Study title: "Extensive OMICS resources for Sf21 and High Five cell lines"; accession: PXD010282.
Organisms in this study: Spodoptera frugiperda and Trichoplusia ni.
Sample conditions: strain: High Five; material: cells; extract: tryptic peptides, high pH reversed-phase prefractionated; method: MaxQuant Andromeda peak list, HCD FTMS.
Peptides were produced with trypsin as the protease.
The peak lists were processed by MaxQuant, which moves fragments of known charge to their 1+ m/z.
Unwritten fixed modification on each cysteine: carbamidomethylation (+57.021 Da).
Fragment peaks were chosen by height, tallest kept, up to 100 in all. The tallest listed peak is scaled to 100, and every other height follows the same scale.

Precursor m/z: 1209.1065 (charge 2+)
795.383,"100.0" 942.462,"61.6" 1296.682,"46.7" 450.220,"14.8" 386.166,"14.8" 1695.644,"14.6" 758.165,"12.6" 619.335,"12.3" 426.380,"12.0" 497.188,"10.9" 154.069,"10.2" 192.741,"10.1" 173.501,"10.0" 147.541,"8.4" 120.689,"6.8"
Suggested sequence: AANEIMQYSILQIFPFTSESK (highly likely, 90%)
Monoisotopic mass: 2416.1984 Da
Precursor mass error: -0.0 ppm
Share of listed intensity explained: 69%
Bond coverage: 5 of 20
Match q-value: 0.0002
Taxon: Trichoplusia ni
Neutral mass: 2416.198 Da
Residues the ladder does not order: A1-E4, I5-I10, L11-I13, P15-T17, S18-K21
Fragment assignments:
| m/z | ion |
|---|---|
| 450.220 | y4 |
| 795.383 | y7 |
| 942.462 | y8 |
| 1296.682 | y11 |
| 386.166 | b4 |